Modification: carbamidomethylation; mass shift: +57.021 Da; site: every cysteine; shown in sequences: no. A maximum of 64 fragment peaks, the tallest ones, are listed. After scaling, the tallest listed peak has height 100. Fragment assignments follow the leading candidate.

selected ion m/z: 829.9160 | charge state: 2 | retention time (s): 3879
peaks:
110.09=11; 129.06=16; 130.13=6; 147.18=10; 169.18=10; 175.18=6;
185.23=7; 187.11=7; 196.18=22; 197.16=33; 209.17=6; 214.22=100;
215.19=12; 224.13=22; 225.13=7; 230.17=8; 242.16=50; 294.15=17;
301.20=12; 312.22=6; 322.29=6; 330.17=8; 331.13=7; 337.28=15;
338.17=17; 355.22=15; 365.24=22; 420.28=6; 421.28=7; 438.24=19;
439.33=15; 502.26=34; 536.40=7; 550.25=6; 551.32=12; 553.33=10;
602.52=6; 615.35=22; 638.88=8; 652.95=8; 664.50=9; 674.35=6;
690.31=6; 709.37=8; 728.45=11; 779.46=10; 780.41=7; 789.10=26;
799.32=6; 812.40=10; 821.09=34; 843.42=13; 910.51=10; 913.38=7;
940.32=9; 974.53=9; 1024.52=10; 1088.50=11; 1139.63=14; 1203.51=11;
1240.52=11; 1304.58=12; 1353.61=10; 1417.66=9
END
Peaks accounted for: Imm-H at 110.09; y1-H2O at 129.06; y1 at 147.18; a2 at 214.22; b2-H2O at 224.13; b2 at 242.16; y2 at 294.15; b3-H2O at 337.28; b3-NH3 at 338.17; b3 at 355.22; y3 at 365.24; b4-H2O at 438.24; y4 at 502.26; b5-H2O at 553.33; y10++ at 602.52; y5 at 615.35; y11++ at 652.95; y12++ at 709.37; y6 at 728.45; b7-NH3 at 799.32; precursor-H2O++ at 821.09; y7 at 843.42; b8-H2O at 913.38; y8 at 974.53; y9 at 1088.50; b10-H2O at 1139.63; y10 at 1203.51; y11 at 1304.58; y12 at 1417.66
Call: QLLTDNMDILHAM[Oxidation]K
ID confidence: 0.50
Lower-ranked matches: QILTDNMDILHAM[Oxidation]K (0.50)
Leucine and isoleucine cannot be told apart here.

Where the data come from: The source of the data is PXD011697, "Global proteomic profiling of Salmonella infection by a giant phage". The sample: organism: Salmonella enterica serovar Typhimurium; material: cells; medium: M9CA medium with glucose. For digestion, trypsin was used. Spectra were acquired on Orbitrap Fusion Lumos. Fragment m/z values are accurate only to about 0.5.